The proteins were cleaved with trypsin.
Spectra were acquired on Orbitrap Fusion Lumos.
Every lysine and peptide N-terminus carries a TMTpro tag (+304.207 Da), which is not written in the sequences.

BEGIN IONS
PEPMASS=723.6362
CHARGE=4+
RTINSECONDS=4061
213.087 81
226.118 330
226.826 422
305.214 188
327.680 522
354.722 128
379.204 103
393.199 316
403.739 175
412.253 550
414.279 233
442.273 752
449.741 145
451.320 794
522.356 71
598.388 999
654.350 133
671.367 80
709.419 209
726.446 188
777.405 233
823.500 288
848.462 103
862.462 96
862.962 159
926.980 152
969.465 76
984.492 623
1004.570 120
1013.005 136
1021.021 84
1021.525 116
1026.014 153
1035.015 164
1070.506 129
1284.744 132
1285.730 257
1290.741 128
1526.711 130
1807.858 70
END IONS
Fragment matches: {"y1+ +K": 451.32, "y2+ +F": 598.39, "y3+ +Q": 726.45, "y4+ +P": 823.50, "y4++": 412.25, "b1+ +H": 442.27, "b3+ +PD": 654.35, "b3++": 327.68, "b4++ +M": 393.20, "b5++ +L": 449.74, "b9++": 671.37, "b11++ +PN(deam)": 777.41, "b13++ +GL": 862.46, "b14++ +E": 926.98, "b15++ +D": 984.49, "b16++ +T": 1035.02, "y3-NH3+": 709.42, "y4-NH3++": 403.74, "b16-H2O++": 1026.01, "a1+": 414.28, "int(PD)": 213.09, "int(PQ)": 226.12, "intact tag": 305.21, "b13++ iso1": 862.96}
Ranked matches:
  HPDMLTSVRPN(deam)GLEDTPQFK [95%]
Modifications: deamidation on N11
Formula: C115[13C]14H205N29[15N]4O39S
Calculated monoisotopic mass: 2890.5144 Da
Error: +0.4 ppm
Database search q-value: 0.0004
Measured neutral mass: 2890.516 Da